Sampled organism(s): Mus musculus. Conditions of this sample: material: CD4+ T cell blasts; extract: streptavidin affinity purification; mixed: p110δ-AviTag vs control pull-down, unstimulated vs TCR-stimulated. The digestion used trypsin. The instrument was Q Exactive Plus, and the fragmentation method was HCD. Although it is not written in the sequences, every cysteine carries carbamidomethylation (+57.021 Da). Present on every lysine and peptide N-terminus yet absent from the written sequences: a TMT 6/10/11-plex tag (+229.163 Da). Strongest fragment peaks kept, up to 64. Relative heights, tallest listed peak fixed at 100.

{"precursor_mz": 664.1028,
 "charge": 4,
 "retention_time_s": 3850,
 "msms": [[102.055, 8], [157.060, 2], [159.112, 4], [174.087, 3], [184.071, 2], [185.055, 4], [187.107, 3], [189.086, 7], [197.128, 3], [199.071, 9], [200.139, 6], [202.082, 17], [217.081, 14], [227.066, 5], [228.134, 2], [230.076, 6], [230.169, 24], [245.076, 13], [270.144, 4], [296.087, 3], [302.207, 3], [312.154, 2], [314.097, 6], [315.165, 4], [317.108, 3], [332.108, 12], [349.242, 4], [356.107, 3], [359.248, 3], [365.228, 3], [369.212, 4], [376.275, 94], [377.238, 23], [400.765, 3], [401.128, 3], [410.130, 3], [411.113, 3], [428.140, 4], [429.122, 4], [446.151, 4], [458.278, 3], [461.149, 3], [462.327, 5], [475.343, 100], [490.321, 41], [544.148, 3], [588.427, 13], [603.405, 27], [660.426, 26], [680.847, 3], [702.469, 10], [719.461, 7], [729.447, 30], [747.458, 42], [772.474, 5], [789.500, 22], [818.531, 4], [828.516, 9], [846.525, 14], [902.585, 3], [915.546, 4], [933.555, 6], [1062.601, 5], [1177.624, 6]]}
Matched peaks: y2 475.343, y1 376.275, b5 747.458, b2 490.321, b5-H2O 729.447, b3 603.405, b4 660.426, whole tag 230.169, b1 377.238, y5 789.500, NS internal 202.082, SE internal 217.081, b6 846.525, ED internal 245.076, y3 588.427, SED internal 332.108, y4 702.469, b6-H2O 828.516, SE-H2O internal 199.071, imm. E 102.055, SE-CO internal 189.086, a5 719.461, SED-H2O internal 314.097, b9 1177.624, NL-CO internal 200.139, b7 933.555, DN internal 230.076, a2 462.327, b8 1062.601, y5-NH3 772.474, ED-H2O internal 227.066, a1 349.242, ISN internal 315.165, b7-H2O 915.546, SEDN internal 446.151, SV-CO internal 159.112, a6 818.531, SV internal 187.107, y6 902.585, SEDE internal 461.149, NS-CO internal 174.087, DNS internal 317.108, y1-NH3 359.248, NL internal 228.134, NS-H2O internal 184.071
Interpretation: FIIGSVSEDNSEDEISNLVK (high)
Formula: C110[13C]8H191N25[15N]2O41 | Calculated mass: 2652.3900 Da | Mass error: -3.0 ppm | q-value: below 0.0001 | Protein match: Acetyl-CoA carboxylase 1 (Acaca, Q5SWU9) | Protein's organism: Mus musculus